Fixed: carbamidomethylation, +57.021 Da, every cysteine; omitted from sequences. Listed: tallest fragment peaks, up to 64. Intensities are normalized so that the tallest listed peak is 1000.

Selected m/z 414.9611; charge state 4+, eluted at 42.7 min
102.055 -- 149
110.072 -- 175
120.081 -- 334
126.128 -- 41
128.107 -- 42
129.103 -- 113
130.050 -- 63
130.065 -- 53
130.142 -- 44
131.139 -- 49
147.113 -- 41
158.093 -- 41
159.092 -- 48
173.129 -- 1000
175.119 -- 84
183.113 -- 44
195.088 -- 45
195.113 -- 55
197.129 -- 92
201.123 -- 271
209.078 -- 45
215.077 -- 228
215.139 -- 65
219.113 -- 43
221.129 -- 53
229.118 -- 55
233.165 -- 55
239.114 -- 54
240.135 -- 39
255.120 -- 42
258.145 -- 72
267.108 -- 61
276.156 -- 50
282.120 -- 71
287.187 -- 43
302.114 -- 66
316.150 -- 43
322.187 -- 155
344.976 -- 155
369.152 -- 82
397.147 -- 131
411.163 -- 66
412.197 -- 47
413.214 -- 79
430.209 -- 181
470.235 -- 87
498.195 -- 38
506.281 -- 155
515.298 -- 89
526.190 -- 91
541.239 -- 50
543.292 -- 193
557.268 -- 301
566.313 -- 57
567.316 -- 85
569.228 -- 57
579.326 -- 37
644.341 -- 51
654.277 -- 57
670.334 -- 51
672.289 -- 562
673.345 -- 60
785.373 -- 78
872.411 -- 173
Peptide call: KWDLEISLDSGHEK 99%
PTMs: none
Precursor error: -0.1 ppm
Cleavages seen: 11 of 13
Measured neutral mass: 1655.815 Da
Residues whose order the peaks leave open: K1-W2, E5-I6
Marked peaks: 672.289 y6; 557.268 y5; 543.292 b4; 430.209 b3; 110.072 imm(H); 872.411 y8; 102.055 imm(E); 397.147 DSGH internal; 129.103 y1-H2O; 515.298 a4; 470.235 y4; 413.214 y3; 785.373 y7; 258.145 y2-H2O; 282.120 SGH internal; 411.163 SGHE internal; 276.156 y2; 159.092 imm(W); 412.197 b3-H2O; 287.187 a2; 316.150 SLD internal; 147.113 y1; 158.093 b2^2+

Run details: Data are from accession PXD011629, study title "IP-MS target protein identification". Antibody cross-linked to CNBr-activated Sepharose 4B, pull-down from membrane or nuclear extracts; target band excised from Coomassie-stained SDS-PAGE, in-gel digested; LC-MS/MS on Q Exactive or LTQ Orbitrap Velos. Conditions of this sample: material: SDS-PAGE gel band of immunoprecipitate; treatment: immunoprecipitation with monoclonal antibody; extract: antibody pull-down, in-gel digest. Cleaved with trypsin. Peptides were fragmented with HCD.